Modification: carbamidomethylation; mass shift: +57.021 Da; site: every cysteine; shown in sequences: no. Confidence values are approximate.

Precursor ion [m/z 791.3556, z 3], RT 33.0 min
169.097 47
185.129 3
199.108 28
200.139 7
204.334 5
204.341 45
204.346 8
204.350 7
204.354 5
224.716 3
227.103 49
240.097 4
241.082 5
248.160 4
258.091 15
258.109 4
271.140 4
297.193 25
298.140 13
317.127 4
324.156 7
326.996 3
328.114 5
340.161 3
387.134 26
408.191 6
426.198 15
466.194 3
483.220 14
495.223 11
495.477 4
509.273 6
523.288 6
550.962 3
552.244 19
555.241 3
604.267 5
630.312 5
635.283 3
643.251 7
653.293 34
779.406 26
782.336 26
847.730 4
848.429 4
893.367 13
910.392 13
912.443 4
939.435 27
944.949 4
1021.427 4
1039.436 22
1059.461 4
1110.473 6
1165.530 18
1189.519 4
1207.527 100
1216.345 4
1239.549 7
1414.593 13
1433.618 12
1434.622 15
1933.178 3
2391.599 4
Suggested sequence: PAKPDNGVCPEPAEQETGSCTK
Reliability: high, 99%
Mods: only the fixed ones | Chemical formula: C96H154N28O38S2 | Error: +1.2 ppm | Bonds covered: 15 of 21 | Order not fixed by the main ion series: P1-A2, P4-D5, N6-V8, P10-E11, T21-K22
Peak annotations:
| m/z | ion |
|---|---|
| 248.160 | y2 |
| 408.191 | y3 |
| 495.223 | y4 |
| 552.244 | y5 |
| 653.293 | y6 |
| 782.336 | y7 |
| 910.392 | y8 |
| 1039.436 | y9 |
| 1110.473 | y10 |
| 1207.527 | y11 |
| 604.267 | y11(2+) |
| 1433.618 | y13 |
| 169.097 | b2 |
| 297.193 | b3 |
| 509.273 | b5 |
| 779.406 | b8 |
| 939.435 | b9 |
| 1165.530 | b11 |
| 635.283 | y6-H2O |
| 893.367 | y8-NH3 |
| 1021.427 | y9-H2O |
| 1189.519 | y11-H2O |
| 199.108 | int(PE-CO) |
| 200.139 | int(AK) |
| 227.103 | int(PE) |
| 240.097 | int(EQ-H2O) |
| 258.091 | int(CP) |
| 258.109 | int(EQ) |
| 271.140 | int(NGV) |
| 298.140 | int(EPA) |
| 317.127 | int(GVC) |
| 324.156 | int(PEP) |
| 387.134 | int(CPE) |
| 426.198 | int(PAEQ) |
| 483.220 | int(PDNGV) |
| 555.241 | int(PAEQE) |
| 643.251 | int(PDNGVC) |
| 1434.622 | y13 iso1 |

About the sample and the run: The peptides result from digestion with trypsin. Note that the instrument was Q Exactive.